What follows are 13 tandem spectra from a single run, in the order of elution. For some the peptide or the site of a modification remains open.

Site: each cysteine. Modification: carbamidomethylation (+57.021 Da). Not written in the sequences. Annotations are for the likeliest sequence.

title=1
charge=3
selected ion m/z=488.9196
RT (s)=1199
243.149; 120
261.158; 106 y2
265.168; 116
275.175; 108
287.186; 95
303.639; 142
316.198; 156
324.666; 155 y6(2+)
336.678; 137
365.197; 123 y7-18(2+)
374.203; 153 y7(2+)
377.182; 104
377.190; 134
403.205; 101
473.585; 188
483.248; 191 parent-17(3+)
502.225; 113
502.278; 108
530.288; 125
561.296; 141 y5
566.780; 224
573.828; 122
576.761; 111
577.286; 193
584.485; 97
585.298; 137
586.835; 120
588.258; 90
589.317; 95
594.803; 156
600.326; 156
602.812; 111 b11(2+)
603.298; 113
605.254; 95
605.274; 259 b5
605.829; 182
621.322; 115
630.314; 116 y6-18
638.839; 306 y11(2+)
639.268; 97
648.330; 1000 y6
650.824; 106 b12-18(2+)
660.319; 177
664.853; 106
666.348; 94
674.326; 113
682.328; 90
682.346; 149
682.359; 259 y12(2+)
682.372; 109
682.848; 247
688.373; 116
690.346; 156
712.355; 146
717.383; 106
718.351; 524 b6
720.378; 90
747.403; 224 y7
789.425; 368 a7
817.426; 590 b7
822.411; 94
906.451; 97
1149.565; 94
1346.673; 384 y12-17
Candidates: {"TSMREIVSGKDNK": 0.99}

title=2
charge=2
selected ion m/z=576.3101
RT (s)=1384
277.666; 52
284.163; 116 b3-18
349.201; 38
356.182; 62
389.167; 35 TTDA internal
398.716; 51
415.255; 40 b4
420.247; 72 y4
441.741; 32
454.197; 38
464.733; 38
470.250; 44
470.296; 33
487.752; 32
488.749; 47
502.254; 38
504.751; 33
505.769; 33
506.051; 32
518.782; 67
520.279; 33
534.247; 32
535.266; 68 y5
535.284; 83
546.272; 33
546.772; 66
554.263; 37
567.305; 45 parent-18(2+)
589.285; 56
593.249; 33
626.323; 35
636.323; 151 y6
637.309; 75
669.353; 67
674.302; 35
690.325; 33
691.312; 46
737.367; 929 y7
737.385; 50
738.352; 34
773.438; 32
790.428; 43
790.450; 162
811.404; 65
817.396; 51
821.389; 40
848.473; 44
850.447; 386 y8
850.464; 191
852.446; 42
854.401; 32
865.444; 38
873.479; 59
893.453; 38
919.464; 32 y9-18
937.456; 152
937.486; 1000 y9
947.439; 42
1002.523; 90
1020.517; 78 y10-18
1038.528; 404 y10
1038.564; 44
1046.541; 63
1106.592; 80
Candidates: {"ITSITTDATTK": 0.99}

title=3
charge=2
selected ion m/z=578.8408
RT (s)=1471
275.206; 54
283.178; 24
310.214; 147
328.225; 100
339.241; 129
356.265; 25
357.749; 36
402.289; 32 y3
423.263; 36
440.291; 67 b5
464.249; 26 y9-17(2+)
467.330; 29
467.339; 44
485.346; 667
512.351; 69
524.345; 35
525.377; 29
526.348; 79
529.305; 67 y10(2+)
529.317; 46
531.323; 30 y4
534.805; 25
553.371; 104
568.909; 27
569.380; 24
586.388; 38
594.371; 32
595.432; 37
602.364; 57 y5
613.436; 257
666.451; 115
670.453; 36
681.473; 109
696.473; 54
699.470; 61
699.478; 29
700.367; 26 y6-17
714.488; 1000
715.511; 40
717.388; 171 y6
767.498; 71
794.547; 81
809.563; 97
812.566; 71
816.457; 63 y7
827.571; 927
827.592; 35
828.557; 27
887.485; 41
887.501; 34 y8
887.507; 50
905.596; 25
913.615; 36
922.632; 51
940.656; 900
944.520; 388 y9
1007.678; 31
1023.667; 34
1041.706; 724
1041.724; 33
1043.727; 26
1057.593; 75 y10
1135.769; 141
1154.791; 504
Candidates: {"VLGAVDAEKVR": 0.90}

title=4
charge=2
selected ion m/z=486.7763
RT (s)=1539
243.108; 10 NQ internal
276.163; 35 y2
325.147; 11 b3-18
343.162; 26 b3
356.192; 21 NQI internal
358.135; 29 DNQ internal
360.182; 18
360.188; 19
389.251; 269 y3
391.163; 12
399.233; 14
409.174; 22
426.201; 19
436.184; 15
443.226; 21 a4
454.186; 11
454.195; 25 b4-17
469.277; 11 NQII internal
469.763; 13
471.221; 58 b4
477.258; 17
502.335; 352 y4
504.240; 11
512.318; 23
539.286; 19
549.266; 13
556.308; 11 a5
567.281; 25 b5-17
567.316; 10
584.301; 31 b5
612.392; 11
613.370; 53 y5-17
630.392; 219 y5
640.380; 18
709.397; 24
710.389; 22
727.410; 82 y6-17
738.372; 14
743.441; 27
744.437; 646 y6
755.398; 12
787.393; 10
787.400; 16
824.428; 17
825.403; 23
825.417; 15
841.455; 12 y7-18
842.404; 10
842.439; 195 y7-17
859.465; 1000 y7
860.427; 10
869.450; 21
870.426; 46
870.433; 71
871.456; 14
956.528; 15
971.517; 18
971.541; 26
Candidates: {"IDNQIITR": 0.99}

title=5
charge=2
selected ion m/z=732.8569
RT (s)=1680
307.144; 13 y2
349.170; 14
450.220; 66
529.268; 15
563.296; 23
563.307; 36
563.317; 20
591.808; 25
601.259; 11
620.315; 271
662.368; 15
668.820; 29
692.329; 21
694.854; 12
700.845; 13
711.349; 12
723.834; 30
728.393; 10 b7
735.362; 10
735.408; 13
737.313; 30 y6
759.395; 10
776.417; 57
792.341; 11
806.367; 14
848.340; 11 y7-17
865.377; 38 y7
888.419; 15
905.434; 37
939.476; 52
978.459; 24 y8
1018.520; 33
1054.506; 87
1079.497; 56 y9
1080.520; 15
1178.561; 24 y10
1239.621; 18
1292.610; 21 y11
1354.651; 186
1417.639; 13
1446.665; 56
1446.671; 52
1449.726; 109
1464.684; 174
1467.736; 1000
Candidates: {"ATNVTLQSVDECK": 0.90}

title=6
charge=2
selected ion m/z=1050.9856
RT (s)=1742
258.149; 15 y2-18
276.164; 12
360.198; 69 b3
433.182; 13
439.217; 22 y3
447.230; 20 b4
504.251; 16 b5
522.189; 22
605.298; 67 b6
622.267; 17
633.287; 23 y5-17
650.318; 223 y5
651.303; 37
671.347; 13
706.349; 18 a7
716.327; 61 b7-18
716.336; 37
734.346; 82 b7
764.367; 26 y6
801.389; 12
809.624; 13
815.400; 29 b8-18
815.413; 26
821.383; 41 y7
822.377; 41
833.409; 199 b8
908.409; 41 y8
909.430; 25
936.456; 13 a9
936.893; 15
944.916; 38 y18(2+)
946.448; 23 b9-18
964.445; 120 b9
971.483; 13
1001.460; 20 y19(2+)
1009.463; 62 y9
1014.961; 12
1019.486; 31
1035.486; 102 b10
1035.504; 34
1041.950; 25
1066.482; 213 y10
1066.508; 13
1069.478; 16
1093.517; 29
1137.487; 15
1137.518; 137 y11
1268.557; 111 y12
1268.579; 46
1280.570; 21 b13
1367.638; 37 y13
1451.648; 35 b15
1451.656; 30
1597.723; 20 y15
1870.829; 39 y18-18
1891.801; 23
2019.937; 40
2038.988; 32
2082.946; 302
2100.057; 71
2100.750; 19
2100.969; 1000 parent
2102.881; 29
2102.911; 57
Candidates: {"VIM[Oxidation]SGTEVMAGTSGNPNYEK": 0.99}

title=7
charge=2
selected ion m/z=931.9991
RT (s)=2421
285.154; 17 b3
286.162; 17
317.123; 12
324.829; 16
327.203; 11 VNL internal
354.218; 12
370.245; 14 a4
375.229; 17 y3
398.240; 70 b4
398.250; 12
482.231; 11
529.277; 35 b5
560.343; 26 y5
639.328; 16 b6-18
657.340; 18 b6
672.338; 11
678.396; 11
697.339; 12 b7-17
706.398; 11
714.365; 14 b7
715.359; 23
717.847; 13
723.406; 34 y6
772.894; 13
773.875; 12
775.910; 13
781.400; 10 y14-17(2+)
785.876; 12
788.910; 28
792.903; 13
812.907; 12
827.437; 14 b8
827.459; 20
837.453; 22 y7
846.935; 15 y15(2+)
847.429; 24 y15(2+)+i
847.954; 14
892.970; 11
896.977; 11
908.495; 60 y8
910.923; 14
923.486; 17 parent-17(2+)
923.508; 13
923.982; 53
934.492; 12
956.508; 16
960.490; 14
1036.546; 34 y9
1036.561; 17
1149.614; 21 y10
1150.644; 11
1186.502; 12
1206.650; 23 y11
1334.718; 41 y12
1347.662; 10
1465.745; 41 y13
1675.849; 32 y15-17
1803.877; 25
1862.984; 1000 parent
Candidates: {"AVNLMQGLQANYGKDIK": 0.99}

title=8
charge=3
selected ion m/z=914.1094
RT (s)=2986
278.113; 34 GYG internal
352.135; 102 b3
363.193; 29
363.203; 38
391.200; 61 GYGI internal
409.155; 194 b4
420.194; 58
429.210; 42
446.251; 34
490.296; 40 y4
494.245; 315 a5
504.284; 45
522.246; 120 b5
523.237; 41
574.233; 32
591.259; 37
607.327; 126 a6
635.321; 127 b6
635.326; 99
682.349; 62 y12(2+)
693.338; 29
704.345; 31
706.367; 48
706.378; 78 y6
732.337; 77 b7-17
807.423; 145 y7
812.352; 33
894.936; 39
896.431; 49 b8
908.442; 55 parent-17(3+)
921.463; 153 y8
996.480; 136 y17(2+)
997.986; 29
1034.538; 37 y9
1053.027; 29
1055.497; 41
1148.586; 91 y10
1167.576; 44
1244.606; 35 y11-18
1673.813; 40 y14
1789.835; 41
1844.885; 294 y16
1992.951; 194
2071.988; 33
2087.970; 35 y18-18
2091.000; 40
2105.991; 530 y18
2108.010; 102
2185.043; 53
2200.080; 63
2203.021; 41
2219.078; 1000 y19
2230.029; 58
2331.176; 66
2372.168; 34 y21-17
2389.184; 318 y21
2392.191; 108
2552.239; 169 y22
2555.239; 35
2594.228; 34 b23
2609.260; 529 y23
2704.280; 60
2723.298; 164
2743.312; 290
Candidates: {"MGYGILNFGNFYTNNLNTSENTKK": 0.99}

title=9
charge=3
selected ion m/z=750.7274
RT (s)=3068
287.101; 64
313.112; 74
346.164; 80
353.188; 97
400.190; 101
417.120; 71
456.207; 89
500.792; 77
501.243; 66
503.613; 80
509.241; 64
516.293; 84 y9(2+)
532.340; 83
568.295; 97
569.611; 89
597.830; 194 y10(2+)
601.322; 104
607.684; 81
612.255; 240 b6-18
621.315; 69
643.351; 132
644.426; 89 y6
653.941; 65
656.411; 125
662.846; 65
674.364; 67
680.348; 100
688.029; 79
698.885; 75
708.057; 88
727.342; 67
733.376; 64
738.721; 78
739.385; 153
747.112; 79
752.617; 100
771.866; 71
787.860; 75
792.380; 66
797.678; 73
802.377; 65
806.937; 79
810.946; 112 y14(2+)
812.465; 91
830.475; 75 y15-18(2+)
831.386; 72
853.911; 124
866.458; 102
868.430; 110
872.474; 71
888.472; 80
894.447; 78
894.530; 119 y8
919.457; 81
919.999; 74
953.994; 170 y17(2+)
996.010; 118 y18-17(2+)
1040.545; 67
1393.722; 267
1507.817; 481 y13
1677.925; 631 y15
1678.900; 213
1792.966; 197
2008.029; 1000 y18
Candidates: {"EITDNGILAEYHYSGLLLTK": 0.90}

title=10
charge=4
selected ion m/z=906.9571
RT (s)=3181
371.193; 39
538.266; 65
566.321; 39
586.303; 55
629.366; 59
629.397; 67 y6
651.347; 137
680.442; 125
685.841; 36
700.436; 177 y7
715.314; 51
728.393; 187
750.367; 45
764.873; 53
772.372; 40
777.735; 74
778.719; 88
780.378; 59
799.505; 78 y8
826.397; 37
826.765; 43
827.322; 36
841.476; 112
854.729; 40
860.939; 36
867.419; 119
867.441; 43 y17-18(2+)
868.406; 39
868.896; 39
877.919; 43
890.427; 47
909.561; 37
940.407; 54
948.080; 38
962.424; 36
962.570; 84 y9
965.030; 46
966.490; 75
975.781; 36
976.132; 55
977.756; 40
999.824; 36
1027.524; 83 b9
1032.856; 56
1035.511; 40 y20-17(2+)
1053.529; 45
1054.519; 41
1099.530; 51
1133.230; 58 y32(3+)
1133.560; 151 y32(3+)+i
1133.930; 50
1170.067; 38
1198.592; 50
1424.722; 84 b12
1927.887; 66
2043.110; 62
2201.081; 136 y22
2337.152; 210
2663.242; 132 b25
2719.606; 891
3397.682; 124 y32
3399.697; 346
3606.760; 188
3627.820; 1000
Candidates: {"NISDTHLFVFIHGGSFTGGDKTDSEYVAAINAIK": 0.60, "something else": 0.40}

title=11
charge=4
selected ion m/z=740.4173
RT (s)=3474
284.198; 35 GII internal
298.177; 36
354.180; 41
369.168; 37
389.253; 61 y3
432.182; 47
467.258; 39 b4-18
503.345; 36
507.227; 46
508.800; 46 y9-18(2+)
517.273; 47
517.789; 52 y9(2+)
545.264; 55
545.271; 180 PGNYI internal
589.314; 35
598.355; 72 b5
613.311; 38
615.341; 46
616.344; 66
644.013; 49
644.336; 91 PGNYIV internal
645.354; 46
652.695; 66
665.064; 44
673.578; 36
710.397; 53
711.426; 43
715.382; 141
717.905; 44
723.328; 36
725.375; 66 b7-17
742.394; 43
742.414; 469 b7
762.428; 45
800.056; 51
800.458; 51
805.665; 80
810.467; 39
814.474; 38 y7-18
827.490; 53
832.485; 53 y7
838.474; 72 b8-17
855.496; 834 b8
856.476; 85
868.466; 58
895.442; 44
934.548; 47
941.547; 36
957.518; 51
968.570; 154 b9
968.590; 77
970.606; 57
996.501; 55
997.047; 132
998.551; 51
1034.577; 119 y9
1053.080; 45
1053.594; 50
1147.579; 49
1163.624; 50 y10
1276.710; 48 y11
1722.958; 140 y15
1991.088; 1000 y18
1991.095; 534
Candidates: {"KEINLSGIIPGNYIVAIETTTQTINKK": 0.90}

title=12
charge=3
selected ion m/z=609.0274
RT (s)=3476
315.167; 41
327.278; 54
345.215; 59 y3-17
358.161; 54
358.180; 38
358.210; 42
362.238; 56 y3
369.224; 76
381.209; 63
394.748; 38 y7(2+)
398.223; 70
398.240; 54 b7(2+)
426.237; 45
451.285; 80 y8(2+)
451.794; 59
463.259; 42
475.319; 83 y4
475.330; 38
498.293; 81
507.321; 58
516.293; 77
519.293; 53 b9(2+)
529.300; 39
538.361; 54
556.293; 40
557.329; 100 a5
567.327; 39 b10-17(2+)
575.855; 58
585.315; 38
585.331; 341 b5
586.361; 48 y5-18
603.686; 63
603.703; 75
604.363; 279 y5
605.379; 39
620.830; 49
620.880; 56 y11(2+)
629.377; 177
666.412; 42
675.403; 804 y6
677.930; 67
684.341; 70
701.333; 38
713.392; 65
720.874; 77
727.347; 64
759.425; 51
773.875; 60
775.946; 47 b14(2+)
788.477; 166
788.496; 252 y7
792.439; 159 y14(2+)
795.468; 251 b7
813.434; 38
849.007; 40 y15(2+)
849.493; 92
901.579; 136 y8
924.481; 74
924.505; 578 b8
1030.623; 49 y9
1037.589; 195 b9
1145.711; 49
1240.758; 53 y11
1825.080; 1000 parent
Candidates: {"KIDDIPLELIAEISKK": 0.99}

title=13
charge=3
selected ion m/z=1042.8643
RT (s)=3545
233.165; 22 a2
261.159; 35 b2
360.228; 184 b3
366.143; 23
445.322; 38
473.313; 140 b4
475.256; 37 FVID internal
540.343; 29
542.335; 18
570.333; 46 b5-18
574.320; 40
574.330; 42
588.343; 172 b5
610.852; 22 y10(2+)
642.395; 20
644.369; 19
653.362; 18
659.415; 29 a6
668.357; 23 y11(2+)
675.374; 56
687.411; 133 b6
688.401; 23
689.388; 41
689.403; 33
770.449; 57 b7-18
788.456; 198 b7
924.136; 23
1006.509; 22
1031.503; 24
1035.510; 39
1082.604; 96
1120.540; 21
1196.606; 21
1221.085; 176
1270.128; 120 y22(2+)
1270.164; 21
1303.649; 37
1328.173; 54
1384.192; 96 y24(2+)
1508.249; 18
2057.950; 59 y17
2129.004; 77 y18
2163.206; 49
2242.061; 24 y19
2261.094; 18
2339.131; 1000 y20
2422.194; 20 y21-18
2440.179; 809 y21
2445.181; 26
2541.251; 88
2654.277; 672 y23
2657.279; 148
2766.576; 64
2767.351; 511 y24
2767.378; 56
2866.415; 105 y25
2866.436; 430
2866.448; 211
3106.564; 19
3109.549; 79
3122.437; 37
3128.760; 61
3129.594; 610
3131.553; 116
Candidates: {"LFVIDVTPLAEDEDYADIKDELAEFKK": 0.90}

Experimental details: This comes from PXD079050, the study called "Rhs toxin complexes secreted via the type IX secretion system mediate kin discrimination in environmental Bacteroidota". Derived from Chryseobacterium nematophagum. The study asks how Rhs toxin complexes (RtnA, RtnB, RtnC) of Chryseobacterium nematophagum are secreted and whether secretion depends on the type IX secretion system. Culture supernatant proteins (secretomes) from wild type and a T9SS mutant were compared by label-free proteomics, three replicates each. Recorded for this sample: material: culture supernatant (secreted proteins); genotype: wild type; time: overnight culture; extract: TCA precipitation. The proteins were cleaved with trypsin. Acquisition instrument: timsTOF HT.